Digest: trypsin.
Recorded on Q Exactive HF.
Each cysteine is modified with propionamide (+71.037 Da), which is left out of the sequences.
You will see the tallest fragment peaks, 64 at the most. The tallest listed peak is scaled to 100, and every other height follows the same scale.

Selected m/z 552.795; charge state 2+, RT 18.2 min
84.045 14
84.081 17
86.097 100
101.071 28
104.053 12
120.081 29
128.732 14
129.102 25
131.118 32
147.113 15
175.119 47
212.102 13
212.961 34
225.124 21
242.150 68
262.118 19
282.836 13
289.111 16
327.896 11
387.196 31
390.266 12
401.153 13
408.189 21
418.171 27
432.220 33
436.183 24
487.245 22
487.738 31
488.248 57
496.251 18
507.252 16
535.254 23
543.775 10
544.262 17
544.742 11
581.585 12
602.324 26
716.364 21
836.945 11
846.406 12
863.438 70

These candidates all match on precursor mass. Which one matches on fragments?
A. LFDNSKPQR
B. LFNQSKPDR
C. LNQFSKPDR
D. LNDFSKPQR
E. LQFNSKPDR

Candidate E, LQFNSKPDR.

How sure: near certain
Labelled peaks: y1 at 175.119, y3 at 387.196, y5 at 602.324, y6 at 716.364, y7 at 863.438, y7^2 at 432.220, y8^2 at 496.251, b2 at 242.150, y7-NH3 at 846.406, y8-H2O^2 at 487.245, y8-NH3^2 at 487.738, b2-NH3 at 225.124, FN internal at 262.118, Imm-Q-NH3 at 84.045, Imm-K-NH3 at 84.081, Imm-L/I at 86.097, Imm-Q at 101.071, Imm-F at 120.081